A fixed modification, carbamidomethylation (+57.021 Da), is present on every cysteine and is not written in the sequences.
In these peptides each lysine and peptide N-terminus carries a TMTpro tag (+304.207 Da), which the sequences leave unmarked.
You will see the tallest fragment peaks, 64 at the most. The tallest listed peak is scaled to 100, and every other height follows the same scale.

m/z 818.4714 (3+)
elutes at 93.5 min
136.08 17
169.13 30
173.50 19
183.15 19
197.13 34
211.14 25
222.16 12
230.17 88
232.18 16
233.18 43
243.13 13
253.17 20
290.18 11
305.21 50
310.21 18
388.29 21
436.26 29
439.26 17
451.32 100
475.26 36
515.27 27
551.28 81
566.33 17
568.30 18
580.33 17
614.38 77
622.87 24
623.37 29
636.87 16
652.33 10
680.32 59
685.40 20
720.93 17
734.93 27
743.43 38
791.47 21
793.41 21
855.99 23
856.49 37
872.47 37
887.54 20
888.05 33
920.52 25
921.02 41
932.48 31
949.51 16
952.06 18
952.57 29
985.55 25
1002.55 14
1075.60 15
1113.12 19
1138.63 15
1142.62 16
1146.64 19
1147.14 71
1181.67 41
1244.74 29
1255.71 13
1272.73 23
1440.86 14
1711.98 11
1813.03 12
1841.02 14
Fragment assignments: 136.08 imm Y, 169.13 int PV-CO, 183.15 int PL-CO, 197.13 int PV, 211.14 int PL, 243.13 int EL, 305.21 cleaved tag, 310.21 int IPV, 436.26 b1, 439.26 int PVLE, 451.32 y1, 475.26 b5++, 515.27 b6-NH3++, 551.28 b2, 568.30 int PVLEE, 580.33 b7++, 614.38 y2, 636.87 b8++, 652.33 a3, 680.32 b3, 685.40 b9++, 734.93 b10++, 743.43 y3, 791.47 b11++, 793.41 b4, 855.99 b12++, 856.49 b12++ M+1, 872.47 y4, 887.54 y12++, 888.05 y12++ M+1, 920.52 b13++, 921.02 b13++ M+1, 932.48 b5-NH3, 949.51 b5, 952.06 y13++, 952.57 y13++ M+1, 985.55 y5, 1142.62 b7-NH3, 1181.67 y7, 1244.74 a8, 1255.71 b8-NH3, 1272.73 b8
First choice: MDELRPLIPVLEEYK - very strong
Elemental formula: C100[13C]14H187N21[15N]4O31S
Calculated monoisotopic mass: 2452.3897 Da
Share of listed intensity explained: 71%
Bond coverage: 13 of 14
Protein: Noelin (Olfm1, Q62609)

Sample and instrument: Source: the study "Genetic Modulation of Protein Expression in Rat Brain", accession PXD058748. Organism(s): Rattus norvegicus. Experimental condition: material: whole brain. The proteins had been digested by trypsin. Mass spectrometer Orbitrap Fusion, fragmentation HCD.